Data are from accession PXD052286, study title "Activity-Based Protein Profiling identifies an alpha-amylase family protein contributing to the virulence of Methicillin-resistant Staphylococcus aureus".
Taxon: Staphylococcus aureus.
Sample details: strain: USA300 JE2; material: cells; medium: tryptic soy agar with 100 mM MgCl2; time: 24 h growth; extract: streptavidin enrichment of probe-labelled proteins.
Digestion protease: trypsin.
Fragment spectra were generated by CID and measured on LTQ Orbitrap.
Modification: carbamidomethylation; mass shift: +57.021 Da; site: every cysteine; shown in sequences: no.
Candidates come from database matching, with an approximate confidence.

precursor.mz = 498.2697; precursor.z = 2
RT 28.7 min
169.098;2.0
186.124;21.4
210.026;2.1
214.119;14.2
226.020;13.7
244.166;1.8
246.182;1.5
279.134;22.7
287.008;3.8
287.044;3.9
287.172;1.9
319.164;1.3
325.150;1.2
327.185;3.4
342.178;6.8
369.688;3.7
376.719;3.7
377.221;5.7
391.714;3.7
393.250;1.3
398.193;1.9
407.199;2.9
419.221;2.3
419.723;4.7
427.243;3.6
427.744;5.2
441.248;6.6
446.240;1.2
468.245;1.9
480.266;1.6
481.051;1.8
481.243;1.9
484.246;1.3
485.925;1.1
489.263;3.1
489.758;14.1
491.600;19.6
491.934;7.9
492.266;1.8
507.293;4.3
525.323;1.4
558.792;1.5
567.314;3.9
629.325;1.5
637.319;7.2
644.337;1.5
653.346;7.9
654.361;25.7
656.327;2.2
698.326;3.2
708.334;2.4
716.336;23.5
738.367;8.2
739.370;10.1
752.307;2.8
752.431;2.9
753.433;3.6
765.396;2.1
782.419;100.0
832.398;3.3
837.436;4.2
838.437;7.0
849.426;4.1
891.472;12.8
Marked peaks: 246.182 y2 +VK; 393.250 y3 +F; 507.293 y4 +N; 654.361 y5 +F; 782.419 y6 +Q; 391.714 y6++; 441.248 y7++ +V; 214.119 b2 +NV; 342.178 b3 +Q; 849.426 b7; 765.396 y6-NH3; 325.150 b3-NH3; 832.398 b7-NH3; 186.124 a2; 489.263 precursor-H2O++; 489.758 precursor-NH3++
Best match: NVQFNFVK (99%)
PTMs: none
Calculated monoisotopic mass: 994.5236 Da
Bond coverage: 7 of 7
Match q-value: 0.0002
Observed mass: 994.525 Da
Stretches of unproven order: none